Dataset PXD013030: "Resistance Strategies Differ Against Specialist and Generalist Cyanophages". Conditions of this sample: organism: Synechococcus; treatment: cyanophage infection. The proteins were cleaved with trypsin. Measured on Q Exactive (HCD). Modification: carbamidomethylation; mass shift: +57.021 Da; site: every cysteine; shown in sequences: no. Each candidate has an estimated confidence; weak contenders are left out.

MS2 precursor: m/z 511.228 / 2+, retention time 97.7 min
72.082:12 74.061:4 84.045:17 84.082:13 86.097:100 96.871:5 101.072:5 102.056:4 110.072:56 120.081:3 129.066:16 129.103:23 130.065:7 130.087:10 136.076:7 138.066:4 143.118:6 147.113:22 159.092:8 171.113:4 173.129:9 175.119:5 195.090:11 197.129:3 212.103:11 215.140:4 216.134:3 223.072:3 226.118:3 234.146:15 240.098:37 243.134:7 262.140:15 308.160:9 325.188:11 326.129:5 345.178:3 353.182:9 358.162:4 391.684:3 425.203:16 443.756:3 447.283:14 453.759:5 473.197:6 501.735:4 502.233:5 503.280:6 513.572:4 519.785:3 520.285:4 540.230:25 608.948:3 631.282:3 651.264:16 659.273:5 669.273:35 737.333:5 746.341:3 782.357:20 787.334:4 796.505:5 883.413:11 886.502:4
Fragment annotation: 86.097 = imm L/I, 240.098 = b2, 669.273 = y5, 540.230 = y4, 129.103 = y1-H2O, 147.113 = y1, 782.357 = y6, 84.045 = a1, 425.203 = y3, 651.264 = y5-H2O, 262.140 = y2, 84.082 = imm K-NH3, 325.188 = a3, 212.103 = a2, 130.087 = y1-NH3, 353.182 = b3, 136.076 = imm Y, 243.134 = IE internal, 101.072 = imm Q, 102.056 = imm E, 215.140 = IE-CO internal, 358.162 = IED internal, 391.684 = y6++, 223.072 = b2-NH3
Interpretation: (-17.03)-QQIEDYDK
Assignment confidence: 0.99
Runners-up: none
Modified residues: cyclisation to pyroglutamate on the N-terminus; Chemical formula: C44H64N10O18; Monoisotopic mass: 1020.4400 Da; Cleavages seen: 6 of 7; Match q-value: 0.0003